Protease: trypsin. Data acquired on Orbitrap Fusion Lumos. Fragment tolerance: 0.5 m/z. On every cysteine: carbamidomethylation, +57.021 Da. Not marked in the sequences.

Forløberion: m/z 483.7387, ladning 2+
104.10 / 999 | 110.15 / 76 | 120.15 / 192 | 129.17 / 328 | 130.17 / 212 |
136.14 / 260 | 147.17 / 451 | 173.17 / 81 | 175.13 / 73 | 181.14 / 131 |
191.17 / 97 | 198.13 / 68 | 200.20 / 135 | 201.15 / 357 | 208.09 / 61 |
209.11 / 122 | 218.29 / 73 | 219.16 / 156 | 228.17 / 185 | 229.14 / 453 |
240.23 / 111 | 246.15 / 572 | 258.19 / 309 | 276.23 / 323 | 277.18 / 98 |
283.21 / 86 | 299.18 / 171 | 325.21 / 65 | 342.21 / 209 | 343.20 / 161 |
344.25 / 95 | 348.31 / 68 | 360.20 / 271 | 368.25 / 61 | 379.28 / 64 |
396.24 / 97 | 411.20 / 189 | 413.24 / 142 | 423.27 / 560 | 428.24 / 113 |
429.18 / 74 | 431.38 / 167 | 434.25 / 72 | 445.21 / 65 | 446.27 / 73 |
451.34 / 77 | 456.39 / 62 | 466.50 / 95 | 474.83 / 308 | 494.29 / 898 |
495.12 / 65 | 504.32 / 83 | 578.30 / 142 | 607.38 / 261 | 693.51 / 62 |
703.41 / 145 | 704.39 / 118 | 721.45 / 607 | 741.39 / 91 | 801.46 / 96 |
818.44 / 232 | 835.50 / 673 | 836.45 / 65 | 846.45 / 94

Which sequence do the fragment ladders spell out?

Precursor m/z 483.7387 at 2+ works out to 965.463 Da neutral mass.

From a start of water plus a proton (19.018), the y ions read from the C-terminal end:
y1 147.17: +128.15 = K/Q
y2 276.23: +129.06 = E
y3 423.27: +147.04 = F
y4 494.29: +71.02 = A
y5 607.38: +113.09 = L/I
y6 721.45: +114.07 = N
y7 835.50: +114.05 = N
Whole peptide (MH+) minus the last y ion: 130.97 = M

b series (read from the N-terminus; start 1.007, a proton):
b2 246.15: +245.14 = a gap (could be M + N, in either order)
b3 360.20: +114.05 = N

The peptide that matches is MNNIAFEK, with a calculated mass of 965.464 Da. The steps do not tell L from I or K from Q, so the letters chosen there are not shown by the ladders.

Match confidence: 99%
Peak labels: y1 147.17; y2 276.23; y3 423.27; y4 494.29; y5 607.38; y6 721.45; y7 835.50; b2 246.15; b3 360.20; y1-H2O 129.17; y2-H2O 258.19; y6-H2O 703.41; y7-NH3 818.44; b2-H2O 228.17; b2-NH3 229.14; b3-H2O 342.21; b4-NH3 456.39; a2 218.29; a4 445.21; precursor-H2O(2+) 474.83; F immonium 120.15; y4 iso1 495.12; y7 iso1 836.45